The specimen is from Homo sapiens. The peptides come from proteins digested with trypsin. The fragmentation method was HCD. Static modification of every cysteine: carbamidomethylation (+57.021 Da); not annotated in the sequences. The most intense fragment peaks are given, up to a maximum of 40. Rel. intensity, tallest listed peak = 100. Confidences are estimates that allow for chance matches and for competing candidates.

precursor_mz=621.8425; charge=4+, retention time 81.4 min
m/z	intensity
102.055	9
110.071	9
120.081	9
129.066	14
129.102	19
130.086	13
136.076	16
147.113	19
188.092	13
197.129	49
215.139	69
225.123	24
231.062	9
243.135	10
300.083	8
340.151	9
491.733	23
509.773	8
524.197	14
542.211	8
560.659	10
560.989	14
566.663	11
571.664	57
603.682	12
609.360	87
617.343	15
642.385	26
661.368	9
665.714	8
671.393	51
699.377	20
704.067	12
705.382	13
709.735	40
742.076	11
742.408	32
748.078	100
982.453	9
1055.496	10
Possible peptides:
* EIDDSVLGQTGPYRRPQRLRK [very likely]
Mods: none
Chemical formula: C106H178N36O33
Monoisotopic mass: 2483.3357 Da
Precursor mass error: +2.1 ppm
Explained intensity: 65%
Backbone bonds with an ion: 7 of 20
Taxon: Homo sapiens
Observed mass: 2483.341 Da
Order not shown by the fragments: E1-I2, G8-R20
Labelled peaks:
102.055	9	a1
110.071	9	?
120.081	9	?
129.066	14	?
129.102	19	y1-H2O
130.086	13	y1-NH3
136.076	16	imm Y
147.113	19	y1
188.092	13	?
197.129	49	?
215.139	69	a2
225.123	24	b2-H2O
231.062	9	int. DD
243.135	10	b2
300.083	8	?
340.151	9	b3-H2O
491.733	23	?
509.773	8	?
524.197	14	?
542.211	8	b5-H2O
560.659	10	?
560.989	14	?
566.663	11	?
571.664	57	y14^3
603.682	12	?
609.360	87	y15^3
617.343	15	parent-H2O^4
642.385	26	y16^3
661.368	9	?
665.714	8	?
671.393	51	y17^3
699.377	20	?
704.067	12	?
705.382	13	?
709.735	40	y18^3
742.076	11	?
742.408	32	?
748.078	100	y19^3
982.453	9	?
1055.496	10	?